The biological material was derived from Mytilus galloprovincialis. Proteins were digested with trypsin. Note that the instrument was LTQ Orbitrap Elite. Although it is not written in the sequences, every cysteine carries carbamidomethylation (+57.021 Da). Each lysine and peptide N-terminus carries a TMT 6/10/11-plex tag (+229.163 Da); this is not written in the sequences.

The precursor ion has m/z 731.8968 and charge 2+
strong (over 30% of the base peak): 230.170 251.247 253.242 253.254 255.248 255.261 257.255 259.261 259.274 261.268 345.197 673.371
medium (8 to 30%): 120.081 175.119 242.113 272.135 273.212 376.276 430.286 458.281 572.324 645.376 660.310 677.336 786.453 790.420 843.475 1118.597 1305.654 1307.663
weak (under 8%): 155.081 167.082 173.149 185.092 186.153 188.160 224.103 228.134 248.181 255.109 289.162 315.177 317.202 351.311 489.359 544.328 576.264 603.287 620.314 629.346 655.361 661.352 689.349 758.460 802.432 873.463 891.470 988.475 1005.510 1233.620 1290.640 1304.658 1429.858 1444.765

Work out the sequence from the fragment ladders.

Precursor m/z 731.8968 at 2+ works out to 1461.779 Da neutral mass.

y ions read from the C-terminal end; the starting point is water plus a proton (19.018):
y1 175.119: +156.101 = R
y2 289.162: +114.043 = N
y? 620.314: +331.152 = a gap, not read here
y? 677.336: +57.022 = G
y? 790.420: +113.084 = L/I
y? 891.470: +101.050 = T
y? 1005.510: +114.040 = N
y? 1118.597: +113.087 = L/I
The gap from the last y ion to the whole peptide (MH+) is 344.19, which corresponds to D with the terminal +229.16

Series: b; read from: N-terminus; start: a proton (1.007):
b1 345.197: +344.190 = D with the terminal +229.16
b2 458.281: +113.084 = L/I
b3 572.324: +114.043 = N
b4 673.371: +101.047 = T
b5 786.453: +113.082 = L/I
b6 843.475: +57.022 = G

That gives DLNTLG<gap 331.152>NR; these steps do not settle the rest. Any L could be I.

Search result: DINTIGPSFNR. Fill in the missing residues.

PSF weighs 331.153, for the gap of 331.152.
Peptide mass: 1461.778 Da (calculated).

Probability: 0.99
What each peak is:
  175.119 y1
  289.162 y2
  620.314 y5
  677.336 y6
  790.420 y7
  891.470 y8
  1005.510 y9
  1118.597 y10
  345.197 b1
  458.281 b2
  572.324 b3
  673.371 b4
  786.453 b5
  843.475 b6
  272.135 y2-17
  603.287 y5-17
  660.310 y6-17
  873.463 y8-18
  988.475 y9-17
  655.361 b4-18
  317.202 a1
  430.286 a2
  544.328 a3
  645.376 a4
  758.460 a5
  224.103 internal-GPS-18
  242.113 internal-GPS
  120.081 imm(F)
  230.170 tag ion